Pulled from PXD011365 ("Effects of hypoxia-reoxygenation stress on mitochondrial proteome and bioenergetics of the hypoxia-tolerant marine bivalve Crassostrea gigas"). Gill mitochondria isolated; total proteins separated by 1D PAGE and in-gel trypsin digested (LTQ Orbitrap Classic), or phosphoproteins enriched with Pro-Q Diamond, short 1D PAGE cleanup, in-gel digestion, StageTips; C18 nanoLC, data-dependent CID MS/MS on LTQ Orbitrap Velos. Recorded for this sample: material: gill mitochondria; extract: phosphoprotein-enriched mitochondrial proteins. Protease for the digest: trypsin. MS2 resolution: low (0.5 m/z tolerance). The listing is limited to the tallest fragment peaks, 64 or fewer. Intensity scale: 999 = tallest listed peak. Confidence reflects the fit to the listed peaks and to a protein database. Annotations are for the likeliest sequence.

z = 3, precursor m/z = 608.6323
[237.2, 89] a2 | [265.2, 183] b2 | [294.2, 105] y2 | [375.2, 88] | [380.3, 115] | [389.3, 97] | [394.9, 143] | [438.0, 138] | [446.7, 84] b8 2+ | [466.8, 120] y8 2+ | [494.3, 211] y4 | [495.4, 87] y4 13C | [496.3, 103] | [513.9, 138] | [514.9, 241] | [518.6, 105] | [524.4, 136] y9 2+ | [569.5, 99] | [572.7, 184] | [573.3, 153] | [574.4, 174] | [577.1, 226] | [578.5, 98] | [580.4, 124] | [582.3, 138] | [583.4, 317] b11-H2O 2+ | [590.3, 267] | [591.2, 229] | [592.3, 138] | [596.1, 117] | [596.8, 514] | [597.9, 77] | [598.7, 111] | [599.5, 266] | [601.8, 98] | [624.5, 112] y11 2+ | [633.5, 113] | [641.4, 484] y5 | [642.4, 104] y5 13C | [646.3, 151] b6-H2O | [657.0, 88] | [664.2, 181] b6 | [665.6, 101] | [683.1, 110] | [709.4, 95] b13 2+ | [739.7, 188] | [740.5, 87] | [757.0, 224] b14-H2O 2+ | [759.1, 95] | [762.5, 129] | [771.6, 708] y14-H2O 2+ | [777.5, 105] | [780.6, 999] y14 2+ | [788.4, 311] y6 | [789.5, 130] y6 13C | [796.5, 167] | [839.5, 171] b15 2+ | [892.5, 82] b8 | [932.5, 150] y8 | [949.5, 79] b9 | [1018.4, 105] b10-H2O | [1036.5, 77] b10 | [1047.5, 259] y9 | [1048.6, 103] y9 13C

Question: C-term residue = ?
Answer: Residue: lysine (K).

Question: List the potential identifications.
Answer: YTPSQSLDGSFFSLFK, 99%

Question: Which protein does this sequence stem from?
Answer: Laccase-2 (CGI_10014282, K1Q8Q1), residues 304 to 319; number of other genes with the same peptide: 1.

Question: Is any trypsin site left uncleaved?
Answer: No site was missed.

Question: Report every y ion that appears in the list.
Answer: y2, y4, y5, y6, y8, y9, y11 and y14.

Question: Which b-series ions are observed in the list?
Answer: b2, b6, b8, b9, b10, b13 and b15.